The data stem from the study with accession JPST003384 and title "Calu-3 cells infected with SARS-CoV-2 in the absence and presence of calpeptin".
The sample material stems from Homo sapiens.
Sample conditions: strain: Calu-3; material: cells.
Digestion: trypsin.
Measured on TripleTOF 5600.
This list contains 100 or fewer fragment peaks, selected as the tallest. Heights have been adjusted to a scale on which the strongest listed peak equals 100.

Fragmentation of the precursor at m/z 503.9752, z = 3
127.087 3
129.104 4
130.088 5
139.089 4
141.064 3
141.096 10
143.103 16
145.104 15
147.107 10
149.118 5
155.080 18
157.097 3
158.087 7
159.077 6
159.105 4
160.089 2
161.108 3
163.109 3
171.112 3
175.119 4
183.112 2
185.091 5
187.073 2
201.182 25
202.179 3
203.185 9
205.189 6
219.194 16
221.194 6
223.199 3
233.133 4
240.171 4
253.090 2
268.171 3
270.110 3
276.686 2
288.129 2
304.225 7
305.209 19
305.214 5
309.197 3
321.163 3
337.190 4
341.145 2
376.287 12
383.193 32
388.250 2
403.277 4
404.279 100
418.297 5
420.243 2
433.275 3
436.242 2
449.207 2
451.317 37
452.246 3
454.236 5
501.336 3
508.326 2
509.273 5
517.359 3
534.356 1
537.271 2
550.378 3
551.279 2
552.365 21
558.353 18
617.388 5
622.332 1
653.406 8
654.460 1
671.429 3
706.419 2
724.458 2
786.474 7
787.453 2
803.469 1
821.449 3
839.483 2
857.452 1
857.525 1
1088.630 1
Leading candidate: (itraq8)-VPGIDATTK(itraq8) 0.99
PTMs: an iTRAQ 8-plex tag on the N-terminus and an iTRAQ 8-plex tag on K9
Elemental formula: C53[13C]14H116N16[15N]2O20
Monoisotopic mass: 1508.9024 Da
Intensity explained: 45%
Bonds covered: 8 of 8
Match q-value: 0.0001
Precursor neutral mass: 1508.904 Da
Residues whose order the peaks leave open: none
Interpreted peaks: 268.17 is y2-NH3^2 | 276.69 is y2^2 | 305.21 is cleaved tag | 376.29 is a1 | 383.19 is internal-PGID | 404.28 is b1 | 420.24 is y5^2 | 451.32 is y1 | 501.34 is b2 | 534.36 is y2-H2O | 552.37 is y2 | 558.35 is b3 | 653.41 is y3 | 671.43 is b4 | 724.46 is y4 | 786.47 is b5 | 839.48 is y5 | 1088.63 is y8-H2O